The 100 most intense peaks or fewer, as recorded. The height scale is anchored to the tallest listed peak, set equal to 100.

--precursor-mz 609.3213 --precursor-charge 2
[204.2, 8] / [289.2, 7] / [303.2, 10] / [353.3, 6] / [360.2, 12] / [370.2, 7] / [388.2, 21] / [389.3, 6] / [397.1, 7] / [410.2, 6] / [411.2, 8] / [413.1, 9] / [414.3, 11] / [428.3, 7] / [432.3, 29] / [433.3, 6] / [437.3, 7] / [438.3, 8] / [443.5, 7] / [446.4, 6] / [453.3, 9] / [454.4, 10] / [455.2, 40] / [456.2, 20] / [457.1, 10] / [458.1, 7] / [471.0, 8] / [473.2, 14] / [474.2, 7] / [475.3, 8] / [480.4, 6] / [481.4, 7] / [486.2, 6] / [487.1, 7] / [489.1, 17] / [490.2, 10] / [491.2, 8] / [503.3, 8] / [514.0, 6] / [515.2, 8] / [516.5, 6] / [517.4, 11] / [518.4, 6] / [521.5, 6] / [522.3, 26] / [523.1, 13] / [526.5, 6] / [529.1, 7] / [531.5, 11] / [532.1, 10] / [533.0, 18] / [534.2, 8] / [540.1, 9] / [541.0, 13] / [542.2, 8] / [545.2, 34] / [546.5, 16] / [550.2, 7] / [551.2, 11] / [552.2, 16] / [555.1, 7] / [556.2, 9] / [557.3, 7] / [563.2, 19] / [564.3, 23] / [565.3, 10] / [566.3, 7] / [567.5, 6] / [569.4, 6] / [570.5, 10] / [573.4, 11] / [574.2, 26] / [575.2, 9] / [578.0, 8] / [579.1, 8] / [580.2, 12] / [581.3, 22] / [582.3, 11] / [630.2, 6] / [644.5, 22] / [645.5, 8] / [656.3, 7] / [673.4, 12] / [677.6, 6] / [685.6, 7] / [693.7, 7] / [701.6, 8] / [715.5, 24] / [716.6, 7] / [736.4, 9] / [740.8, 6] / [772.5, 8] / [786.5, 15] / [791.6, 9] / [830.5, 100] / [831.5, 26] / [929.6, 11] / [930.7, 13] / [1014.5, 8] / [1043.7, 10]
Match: SSNVDAVLEVGK
Conf.: confident, 99%
Competing matches: none close
Formula: C51H88N14O20
Calculated monoisotopic mass: 1216.6299 Da
Share of listed intensity explained: 41%
Bonds covered: 9 of 11
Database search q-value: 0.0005
Protein match: Uncharacterized protein (TCDM_08541, V5BGQ4)
Position in protein: 202-213
Observed mass: 1216.628 Da
What each peak is: y8 = 830.5; y5 = 545.2; y4 = 432.3; b6 = 574.2; y10(2+) = 522.3; y8+i = 831.5; y7 = 715.5; y6 = 644.5; b4 = 388.2; b8 = 786.5; b7 = 673.4; a4 = 360.2; y9 = 929.6; y10 = 1043.7; y3 = 303.2; b6-H2O = 556.2; b6+i = 575.2; b5 = 503.3; b10 = 1014.5; y2 = 204.2; y6+i = 645.5; a5 = 475.3; b3 = 289.2; b4-H2O = 370.2; b7-NH3 = 656.3; y7+i = 716.6; b4+i = 389.3; b5-NH3 = 486.2; y4+i = 433.3

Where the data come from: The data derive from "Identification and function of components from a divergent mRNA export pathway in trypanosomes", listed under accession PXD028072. The analysed material came from Trypanosoma cruzi Dm28c. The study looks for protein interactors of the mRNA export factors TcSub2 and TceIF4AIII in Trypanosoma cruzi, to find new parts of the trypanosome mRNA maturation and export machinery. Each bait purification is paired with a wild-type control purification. The sample: strain: Dm28c; genotype: wild type. Enzyme: trypsin. The experiment used LTQ Orbitrap XL ETD as its mass spectrometer. The fragment scans are low resolution (about ±0.5 m/z).